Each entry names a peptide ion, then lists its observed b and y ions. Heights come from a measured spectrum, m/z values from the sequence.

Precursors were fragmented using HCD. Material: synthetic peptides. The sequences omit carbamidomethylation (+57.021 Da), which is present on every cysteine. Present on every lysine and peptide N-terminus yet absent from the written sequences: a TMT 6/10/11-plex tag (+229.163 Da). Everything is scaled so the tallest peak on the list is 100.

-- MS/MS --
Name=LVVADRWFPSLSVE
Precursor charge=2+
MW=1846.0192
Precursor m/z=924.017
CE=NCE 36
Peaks
[148.06,13] y1
[247.13,18] y2
[334.16,8] y3
[343.25,92] b1
[442.32,48] b2
[541.39,32] b3
[608.86,24] b8^2+
[612.43,9] b4
[631.33,28] y6
[657.38,16] b9^2+
[700.90,43] b10^2+
[727.46,51] b5
[757.44,43] b11^2+
[800.96,100] b12^2+
[850.49,26] b13^2+
[883.56,7] b6
[1120.58,38] y9
[1216.70,14] b8
[1235.61,8] y10
[1306.64,13] y11
[1405.71,15] y12
[1504.78,23] y13

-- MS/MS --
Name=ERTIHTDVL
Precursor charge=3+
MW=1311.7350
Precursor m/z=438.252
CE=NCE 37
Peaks
[132.10,31] y1
[231.17,5] y2
[258.16,5] b2^2+
[308.68,12] b3^2+
[359.21,5] b1
[365.23,20] b4^2+
[433.76,43] b5^2+
[484.28,9] b6^2+
[541.79,100] b7^2+
[591.33,2] b8^2+
[616.36,2] b3
[729.45,5] b4

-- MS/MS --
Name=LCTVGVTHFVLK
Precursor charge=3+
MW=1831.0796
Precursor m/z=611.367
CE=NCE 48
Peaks
[343.25,45] b1
[376.28,60] y1
[489.36,49] y2
[503.28,56] b2
[549.30,1] b8^2+
[588.43,24] y3
[604.33,77] b3
[703.40,37] b4
[735.50,14] y4
[760.42,100] b5
[859.49,26] b6
[872.56,3] y5
[960.54,9] b7

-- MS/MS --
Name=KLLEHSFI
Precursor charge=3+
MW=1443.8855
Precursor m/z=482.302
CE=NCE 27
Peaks
[132.10,10] y1
[279.17,36] y2
[350.76,3] b2^2+
[366.20,6] y3
[407.30,8] b3^2+
[471.82,51] b4^2+
[540.35,70] b5^2+
[583.87,100] b6^2+
[942.64,2] b4

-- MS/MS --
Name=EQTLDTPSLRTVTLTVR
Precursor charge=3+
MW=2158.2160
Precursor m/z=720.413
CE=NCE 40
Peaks
[175.12,100] y1
[274.19,10] y2
[359.21,42] b1
[375.24,6] y3
[487.27,33] b2
[488.32,5] y4
[529.84,5] y9^2+
[573.35,2] y10^2+
[588.32,43] b3
[589.37,14] y5
[621.88,15] y11^2+
[672.40,94] y12^2+
[685.88,4] b10^2+
[688.44,15] y6
[701.40,18] b4
[729.92,3] y13^2+
[785.94,2] b12^2+
[786.46,6] y14^2+
[789.48,28] y7
[816.43,90] b5
[836.46,10] b13^2+
[836.98,9] y15^2+
[893.00,8] b14^2+
[901.01,4] y16^2+
[917.48,15] b6
[943.53,5] b15^2+
[993.06,5] b16^2+
[1101.56,3] b8

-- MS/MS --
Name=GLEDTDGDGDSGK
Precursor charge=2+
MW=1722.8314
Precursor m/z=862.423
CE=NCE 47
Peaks
[287.19,100] b1
[376.28,23] y1
[400.28,33] b2
[433.30,16] y2
[520.33,41] y3
[529.32,26] b3
[644.35,56] b4
[692.38,19] y5
[745.39,6] b5
[807.40,3] y6
[860.42,15] b6
[864.43,8] y7
[1032.47,6] b8

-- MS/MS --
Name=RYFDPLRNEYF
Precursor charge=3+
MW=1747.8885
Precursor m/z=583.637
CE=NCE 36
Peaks
[166.09,6] y1
[193.64,3] b1^2+
[275.17,2] b2^2+
[329.15,2] y2
[348.71,3] b3^2+
[386.27,1] b1
[406.22,100] b4^2+
[454.75,2] b5^2+
[511.29,2] b6^2+
[696.40,2] b3
[710.88,4] b9^2+
[728.34,2] y5
[792.41,3] b10^2+
[811.43,7] b4
[841.42,1] y6
[938.47,54] y7

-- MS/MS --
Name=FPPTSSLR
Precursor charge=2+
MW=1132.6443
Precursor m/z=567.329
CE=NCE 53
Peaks
[175.12,81] y1
[288.20,10] y2
[375.24,5] y3
[377.24,100] b1
[462.27,9] y4
[474.29,7] b2
[563.31,7] y5
[660.37,13] y6
[672.39,2] b4
[757.42,8] y7

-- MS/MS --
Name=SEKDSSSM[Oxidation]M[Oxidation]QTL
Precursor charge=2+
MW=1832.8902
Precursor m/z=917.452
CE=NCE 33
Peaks
[132.10,8] y1
[233.15,11] y2
[317.20,11] b1
[361.21,8] y3
[446.24,18] b2
[508.24,11] y4
[546.80,10] b6^2+
[590.32,28] b7^2+
[655.28,3] y5
[663.83,48] b8^2+
[801.38,100] b10^2+
[803.50,10] b3
[851.91,95] b11^2+
[916.38,8] y8
[918.53,77] b4
[1005.56,11] b5
[1092.59,15] b6
[1179.63,15] b7
[1326.66,11] b8
[1388.66,5] y10
[1473.70,3] b9

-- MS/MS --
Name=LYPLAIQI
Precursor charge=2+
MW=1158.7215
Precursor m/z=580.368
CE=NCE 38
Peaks
[132.10,4] y1
[260.16,8] y2
[343.25,23] b1
[506.32,65] b2
[603.37,5] b3
[716.45,56] b4
[787.49,100] b5
[900.58,12] b6

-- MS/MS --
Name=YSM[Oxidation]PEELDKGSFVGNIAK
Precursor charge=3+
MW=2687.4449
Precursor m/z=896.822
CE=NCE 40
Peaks
[376.28,100] y1
[393.23,73] b1
[447.31,74] y2
[480.27,88] b2
[560.40,24] y3
[627.30,14] b3
[674.44,16] y4
[731.46,75] y5
[739.96,59] y10^2+
[784.41,2] b9^2+
[797.47,6] y11^2+
[830.53,26] y6
[854.01,9] y12^2+
[856.43,3] b11^2+
[977.60,17] y7
[983.06,4] y14^2+
[1031.58,31] y15^2+
[1064.63,12] y8
[1121.65,32] y9
[1210.55,3] b8
[1478.91,5] y10

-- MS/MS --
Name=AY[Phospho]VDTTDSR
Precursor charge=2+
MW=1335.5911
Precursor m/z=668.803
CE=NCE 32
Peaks
[175.12,8] y1
[262.15,100] y2
[301.21,5] b1
[377.18,3] y3
[478.23,2] y4
[544.24,4] b2
[579.27,27] y5
[643.31,4] b3
[694.30,2] y6
[758.33,28] b4
[859.38,1] b5
[960.43,1] b6
[1036.40,5] y8
[1075.45,33] b7
[1162.49,3] b8